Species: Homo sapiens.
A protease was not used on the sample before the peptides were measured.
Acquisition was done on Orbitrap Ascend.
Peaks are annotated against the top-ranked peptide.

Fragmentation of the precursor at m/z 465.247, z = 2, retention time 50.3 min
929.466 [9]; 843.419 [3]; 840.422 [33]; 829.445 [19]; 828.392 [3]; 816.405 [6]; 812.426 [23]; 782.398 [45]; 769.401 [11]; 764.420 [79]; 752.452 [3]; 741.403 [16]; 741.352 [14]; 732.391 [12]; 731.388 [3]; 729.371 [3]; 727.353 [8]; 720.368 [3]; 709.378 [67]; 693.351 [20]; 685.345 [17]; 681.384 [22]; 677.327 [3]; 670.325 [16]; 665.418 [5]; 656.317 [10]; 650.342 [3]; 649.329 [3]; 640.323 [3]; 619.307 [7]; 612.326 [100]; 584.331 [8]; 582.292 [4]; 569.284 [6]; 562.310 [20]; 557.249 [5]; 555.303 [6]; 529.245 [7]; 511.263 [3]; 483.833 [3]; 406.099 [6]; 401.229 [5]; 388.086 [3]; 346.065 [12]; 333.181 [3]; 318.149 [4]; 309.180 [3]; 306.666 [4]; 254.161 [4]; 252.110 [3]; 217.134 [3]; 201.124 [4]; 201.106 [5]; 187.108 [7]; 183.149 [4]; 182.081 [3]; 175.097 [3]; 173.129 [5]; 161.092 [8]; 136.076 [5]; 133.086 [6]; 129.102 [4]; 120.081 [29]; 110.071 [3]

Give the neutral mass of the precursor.
Taking the proton mass 1.00728 off the m/z and then multiplying by 2 gives 928.479 Da.

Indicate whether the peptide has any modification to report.
No, none to report.

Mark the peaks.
{"immonium H": 110.071, "immonium F": 120.081, "y(2)": 161.092, "a(2)": 173.129, "b(2)": 201.124, "y(5)": 511.263, "y(6)": 582.292, "b(6)": 670.325, "y(7)": 729.371, "a(7)": 741.403, "b(7)": 769.401, "y(8)": 816.405, "b(8)": 840.422}

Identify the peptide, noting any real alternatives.
ISFAHNVAA - near certain
Further peaks fit a co-eluting peptide: FPRPGGPMA, charge 2, m/z 465.24; its peaks: y(3) 318.149, b(3) 401.229, y(6) 529.245, b(5) 555.303, b(6) 612.326, y(7) 685.345, b(7) 709.378, y(8) 782.398